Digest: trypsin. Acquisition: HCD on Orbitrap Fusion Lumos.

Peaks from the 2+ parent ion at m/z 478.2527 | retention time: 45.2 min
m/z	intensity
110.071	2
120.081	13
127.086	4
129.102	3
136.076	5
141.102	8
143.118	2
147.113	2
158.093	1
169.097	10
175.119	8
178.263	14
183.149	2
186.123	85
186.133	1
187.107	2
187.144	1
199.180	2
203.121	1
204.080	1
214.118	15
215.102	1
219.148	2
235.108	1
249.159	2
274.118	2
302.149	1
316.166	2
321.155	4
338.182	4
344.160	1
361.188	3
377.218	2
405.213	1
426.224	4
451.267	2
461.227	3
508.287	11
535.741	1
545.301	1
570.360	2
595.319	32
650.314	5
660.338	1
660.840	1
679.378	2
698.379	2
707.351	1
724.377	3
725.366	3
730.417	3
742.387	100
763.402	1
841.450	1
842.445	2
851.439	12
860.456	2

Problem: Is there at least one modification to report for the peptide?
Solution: Nope.

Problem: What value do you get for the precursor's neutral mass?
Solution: Multiplying (m/z − 1.00728) by 2 gives a neutral mass of 954.491 Da.

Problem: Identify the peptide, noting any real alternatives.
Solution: NVFSGIYR
Conf.: firm

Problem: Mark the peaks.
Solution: 120.081 (imm F) | 136.076 (imm Y) | 158.093 (y1-17) | 175.119 (y1) | 186.123 (a2) | 214.118 (b2) | 235.108 (int FS) | 321.155 (y2-17) | 338.182 (y2) | 344.160 (b3-17) | 361.188 (b3) | 405.213 (int FSGI) | 451.267 (y3) | 508.287 (y4) | 595.319 (y5) | 724.377 (y6-18) | 725.366 (y6-17) | 742.387 (y6) | 841.450 (y7)